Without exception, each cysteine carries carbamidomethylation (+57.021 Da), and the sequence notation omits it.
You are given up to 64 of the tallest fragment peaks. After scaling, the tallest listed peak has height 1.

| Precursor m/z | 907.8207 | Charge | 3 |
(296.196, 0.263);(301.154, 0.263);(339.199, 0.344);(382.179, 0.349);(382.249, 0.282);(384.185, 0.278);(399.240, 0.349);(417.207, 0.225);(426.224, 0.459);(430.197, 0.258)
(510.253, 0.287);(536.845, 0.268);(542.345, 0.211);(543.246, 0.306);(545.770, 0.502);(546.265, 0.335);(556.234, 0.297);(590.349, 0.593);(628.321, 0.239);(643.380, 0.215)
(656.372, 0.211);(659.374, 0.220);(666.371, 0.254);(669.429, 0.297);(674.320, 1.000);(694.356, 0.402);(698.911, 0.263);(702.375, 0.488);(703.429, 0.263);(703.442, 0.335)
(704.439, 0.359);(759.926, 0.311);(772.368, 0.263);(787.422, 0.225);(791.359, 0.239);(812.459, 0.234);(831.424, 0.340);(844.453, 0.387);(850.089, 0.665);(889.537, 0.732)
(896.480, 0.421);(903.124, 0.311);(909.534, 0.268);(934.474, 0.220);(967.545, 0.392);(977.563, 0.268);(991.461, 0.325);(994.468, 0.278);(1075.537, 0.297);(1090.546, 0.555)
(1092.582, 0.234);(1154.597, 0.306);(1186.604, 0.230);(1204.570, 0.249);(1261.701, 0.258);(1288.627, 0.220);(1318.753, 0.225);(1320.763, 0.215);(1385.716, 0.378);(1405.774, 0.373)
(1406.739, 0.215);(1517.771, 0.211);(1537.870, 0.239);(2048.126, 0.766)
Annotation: 590.349 y6, 703.429 y7 +I, 889.537 y9 +SV, 1261.701 y13, 1405.774 y15 +SG, 759.926 y16++ +L, 2048.126 y21, 674.320 b6, 991.461 b9 +PYG, 1517.771 b15, 967.545 y20-NH3++, 1186.604 b11-NH3, 1385.716 b13-H2O, 643.380 int(PYGVLL)
Top hit: QLMSDVPYGVLLSGGLDSSVISAITAK (0.90)
Mods: none
Formula: C120H201N29O40S
Backbone bonds with an ion: 9 of 26
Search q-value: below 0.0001
Measured neutral mass: 2720.440 Da

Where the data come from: The analysed material came from Chryseobacterium nematophagum. Proteolytic enzyme: trypsin. Spectra from timsTOF HT.